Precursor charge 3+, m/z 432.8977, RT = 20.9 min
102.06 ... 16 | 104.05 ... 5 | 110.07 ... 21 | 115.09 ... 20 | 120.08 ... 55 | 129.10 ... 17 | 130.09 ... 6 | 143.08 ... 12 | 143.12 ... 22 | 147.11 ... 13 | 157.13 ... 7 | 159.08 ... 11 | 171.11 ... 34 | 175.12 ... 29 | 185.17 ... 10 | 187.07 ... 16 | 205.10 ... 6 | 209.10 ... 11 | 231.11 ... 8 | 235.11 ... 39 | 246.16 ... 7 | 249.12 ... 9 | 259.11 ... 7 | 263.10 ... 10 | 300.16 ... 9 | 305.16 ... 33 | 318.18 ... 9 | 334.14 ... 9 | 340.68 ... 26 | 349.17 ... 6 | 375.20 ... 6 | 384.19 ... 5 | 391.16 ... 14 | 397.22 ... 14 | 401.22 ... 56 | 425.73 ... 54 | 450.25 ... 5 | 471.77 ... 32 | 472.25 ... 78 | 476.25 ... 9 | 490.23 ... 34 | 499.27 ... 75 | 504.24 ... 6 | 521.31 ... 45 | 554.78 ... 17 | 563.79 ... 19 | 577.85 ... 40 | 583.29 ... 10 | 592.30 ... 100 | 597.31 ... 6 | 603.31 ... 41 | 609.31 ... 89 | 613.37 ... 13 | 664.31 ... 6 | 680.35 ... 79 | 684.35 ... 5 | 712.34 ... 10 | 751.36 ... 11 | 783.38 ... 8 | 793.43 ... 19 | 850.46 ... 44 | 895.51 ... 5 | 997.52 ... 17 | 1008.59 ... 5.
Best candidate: LGEFGLAHAPER - confident
Calculated monoisotopic mass: 1295.6622 Da
Precursor error: +7.0 ppm
Intensity explained: 69%
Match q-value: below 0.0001
Protein match: UDP-N-acetyl-D-mannosamine dehydrogenase (MMP0353, Q6M0B8)
Protein positions: 148-159
Matched peaks: 175.12 (y1), 401.22 (y3), 472.25 (y4), 609.31 (y5), 305.16 (y5++), 680.35 (y6), 340.68 (y6++), 793.43 (y7), 397.22 (y7++), 850.46 (y8), 425.73 (y8++), 997.52 (y9), 499.27 (y9++), 563.79 (y10++), 592.30 (y11++), 171.11 (b2), 300.16 (b3), 504.24 (b5), 384.19 (y3-NH3), 554.78 (y10-H2O++), 583.29 (y11-H2O++), 143.12 (a2), 476.25 (a5), 159.08 (int GE-CO), 187.07 (int GE), 205.10 (int FG), 209.10 (int AH), 318.18 (int FGL), 334.14 (int GEF), 391.16 (int GEFG), 102.06 (immonium E), 110.07 (immonium H), 120.08 (immonium F)

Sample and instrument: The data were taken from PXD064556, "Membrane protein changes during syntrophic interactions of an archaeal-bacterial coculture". Species listed for the study: Nitratidesulfovibrio vulgaris str. Hildenborough and Methanococcus maripaludis S2. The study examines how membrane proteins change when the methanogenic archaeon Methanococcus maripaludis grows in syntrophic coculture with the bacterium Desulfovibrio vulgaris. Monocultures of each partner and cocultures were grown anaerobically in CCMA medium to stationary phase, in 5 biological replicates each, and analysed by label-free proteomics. The digest was prepared with trypsin. Measured on Orbitrap Exploris 480 (HCD).